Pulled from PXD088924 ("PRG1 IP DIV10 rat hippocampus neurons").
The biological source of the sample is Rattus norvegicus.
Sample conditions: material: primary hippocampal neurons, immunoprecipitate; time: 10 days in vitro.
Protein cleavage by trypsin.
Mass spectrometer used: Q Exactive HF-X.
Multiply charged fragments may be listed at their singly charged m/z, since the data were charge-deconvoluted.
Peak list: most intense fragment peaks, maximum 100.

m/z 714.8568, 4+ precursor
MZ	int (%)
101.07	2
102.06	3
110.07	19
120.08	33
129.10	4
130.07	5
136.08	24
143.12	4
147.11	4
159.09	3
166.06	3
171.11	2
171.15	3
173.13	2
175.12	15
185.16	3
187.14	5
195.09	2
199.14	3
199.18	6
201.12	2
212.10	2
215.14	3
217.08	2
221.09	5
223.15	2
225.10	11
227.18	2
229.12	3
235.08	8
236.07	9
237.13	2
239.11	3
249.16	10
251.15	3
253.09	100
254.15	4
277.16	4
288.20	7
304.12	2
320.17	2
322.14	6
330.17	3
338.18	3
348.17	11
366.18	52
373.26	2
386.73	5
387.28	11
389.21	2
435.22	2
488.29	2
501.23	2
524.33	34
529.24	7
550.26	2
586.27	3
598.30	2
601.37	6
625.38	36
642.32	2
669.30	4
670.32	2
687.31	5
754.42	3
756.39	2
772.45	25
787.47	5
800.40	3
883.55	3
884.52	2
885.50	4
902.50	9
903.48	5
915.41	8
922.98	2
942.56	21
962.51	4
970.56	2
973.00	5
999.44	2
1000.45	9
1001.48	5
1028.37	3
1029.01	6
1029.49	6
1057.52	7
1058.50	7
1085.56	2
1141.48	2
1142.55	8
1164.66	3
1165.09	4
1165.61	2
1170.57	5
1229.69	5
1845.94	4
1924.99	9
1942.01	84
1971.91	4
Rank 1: DHLYGTLDPNTREWTDGLFTHVLR
Probability correct: 0.99
Also possible: none
Modified residues: none | Monoisotopic mass: 2855.3991 Da | Error: -0.3 ppm | Matched intensity: 77% | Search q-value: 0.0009 | Neutral mass: 2855.398 Da | Order taken from the database: D1-H2, N10-D16
Peak assignments: y(1) (175.12), y(2) (288.20), y(3) (387.28), y(4) (524.33), y(5) (625.38), y(6) (772.45), y(6) 2+ (386.73), y(8) (942.56), y(15) 2+ (922.98), y(16) (1942.01), y(17) 2+ (1029.01), y(18) 2+ (1085.56), b(2) (253.09), b(3) (366.18), b(4) (529.24), b(5) (586.27), b(6) (687.31), b(7) (800.40), b(8) (915.41), b(17) (1971.91), y(4)-NH3 2+ (254.15), y(6)-H2O (754.42), y(16)-NH3 (1924.99), y(16)-H2O 2+ (962.51), b(2)-H2O (235.08), b(3)-H2O (348.17), b(6)-H2O (669.30), a(2) (225.10), a(3) (338.18), internal-GL-CO (143.12), internal-GL (171.11), internal-TL-CO (187.14), internal-LD-CO (201.12), internal-PN (212.10), internal-TL (215.14), internal-TD (217.08), internal-HL-CO (223.15), internal-LD (229.12), internal-HV (237.13), internal-LY-CO (249.16), internal-HL (251.15), internal-LY (277.16), internal-YGT (322.14), internal-TLD (330.17), internal-PNTRE (598.30), immonium E (102.06), immonium H (110.07), immonium F (120.08), immonium Y (136.08), immonium W (159.09)